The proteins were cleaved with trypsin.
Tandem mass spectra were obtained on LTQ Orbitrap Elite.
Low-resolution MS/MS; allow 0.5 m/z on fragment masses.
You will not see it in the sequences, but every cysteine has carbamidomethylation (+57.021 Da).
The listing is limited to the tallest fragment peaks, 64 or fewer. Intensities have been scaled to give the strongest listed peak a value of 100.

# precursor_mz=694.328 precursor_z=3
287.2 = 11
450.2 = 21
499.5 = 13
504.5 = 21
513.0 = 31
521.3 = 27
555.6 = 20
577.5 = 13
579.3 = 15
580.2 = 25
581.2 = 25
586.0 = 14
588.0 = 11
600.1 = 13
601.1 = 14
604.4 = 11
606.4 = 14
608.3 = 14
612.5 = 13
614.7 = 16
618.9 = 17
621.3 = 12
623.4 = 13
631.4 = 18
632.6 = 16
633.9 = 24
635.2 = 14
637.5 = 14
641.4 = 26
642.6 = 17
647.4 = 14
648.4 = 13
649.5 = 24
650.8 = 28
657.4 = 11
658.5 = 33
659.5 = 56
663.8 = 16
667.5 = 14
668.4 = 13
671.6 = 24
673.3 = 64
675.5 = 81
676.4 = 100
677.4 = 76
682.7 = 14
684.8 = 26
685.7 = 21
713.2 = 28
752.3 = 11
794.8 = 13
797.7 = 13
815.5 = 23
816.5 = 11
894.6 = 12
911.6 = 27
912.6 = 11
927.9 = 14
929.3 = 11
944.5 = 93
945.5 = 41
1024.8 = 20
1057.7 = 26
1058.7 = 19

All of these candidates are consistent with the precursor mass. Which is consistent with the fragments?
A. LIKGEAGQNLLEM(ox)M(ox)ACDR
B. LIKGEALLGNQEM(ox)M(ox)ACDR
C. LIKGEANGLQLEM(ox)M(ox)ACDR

A; LIKGEAGQNLLEM(ox)M(ox)ACDR. b and y ion matches: 15 for A, 9 for B and 13 for C.

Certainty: 0.99
Ions assigned: 450.2: y3 | 513.0: b10(2+) | 521.3: y4 | 586.0: y9(2+) | 612.5: b6 | 633.9: b12(2+) or y10-H2O(2+) | 797.7: b8 | 815.5: y6 | 911.6: b9 | 912.6: b9 13C | 944.5: y7 | 945.5: y7 13C | 1024.8: b10 | 1057.7: y8 | 1058.7: y8 13C